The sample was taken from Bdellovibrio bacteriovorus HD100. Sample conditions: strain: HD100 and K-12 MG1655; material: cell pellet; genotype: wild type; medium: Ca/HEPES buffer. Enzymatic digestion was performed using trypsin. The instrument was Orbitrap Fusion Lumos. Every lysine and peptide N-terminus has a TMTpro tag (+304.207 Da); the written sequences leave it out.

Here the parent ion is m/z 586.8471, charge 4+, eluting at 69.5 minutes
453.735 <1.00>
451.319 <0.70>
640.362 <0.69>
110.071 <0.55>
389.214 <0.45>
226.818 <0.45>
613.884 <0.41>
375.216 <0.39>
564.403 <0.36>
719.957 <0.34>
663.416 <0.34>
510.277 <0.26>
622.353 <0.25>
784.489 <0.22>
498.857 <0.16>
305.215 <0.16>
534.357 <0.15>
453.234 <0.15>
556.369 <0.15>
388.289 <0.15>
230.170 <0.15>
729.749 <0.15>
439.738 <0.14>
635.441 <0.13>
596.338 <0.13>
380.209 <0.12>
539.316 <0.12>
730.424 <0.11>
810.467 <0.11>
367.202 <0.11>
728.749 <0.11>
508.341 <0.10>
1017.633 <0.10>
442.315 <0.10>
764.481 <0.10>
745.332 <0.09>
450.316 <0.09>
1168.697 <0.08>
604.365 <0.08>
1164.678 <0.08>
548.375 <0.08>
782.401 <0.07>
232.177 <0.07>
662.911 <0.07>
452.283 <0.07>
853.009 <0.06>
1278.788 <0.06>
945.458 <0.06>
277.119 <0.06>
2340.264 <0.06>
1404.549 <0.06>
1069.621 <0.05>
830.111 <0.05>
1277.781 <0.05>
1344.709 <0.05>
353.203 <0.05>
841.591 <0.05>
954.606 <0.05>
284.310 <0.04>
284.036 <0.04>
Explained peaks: b5++ at 453.735; y1 at 451.319; b3 at 640.362; Imm-H at 110.071; b4++ at 389.214; y5++ at 613.884; y7++ at 719.957; y6++ at 663.416; b6++ at 510.277; b3-H2O at 622.353; y3++ at 498.857; tag ion at 305.215; y4++ at 556.369; b4-H2O++ at 380.209; b2 at 539.316; y2++ at 442.315; b1 at 452.283; y9++ at 853.009
Rank 1: FSTHELVDDLKK
Estimated confidence: very strong, 99%
Calculated mass: 2343.3620 Da; Precursor error: -1.1 ppm; Share of listed intensity explained: 55%; Backbone bonds with an ion: 11 of 11; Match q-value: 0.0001; Source protein: Mpl protein (mpl, Q6MLQ5); Position in protein: 392-403; Protein's organism: Bdellovibrio bacteriovorus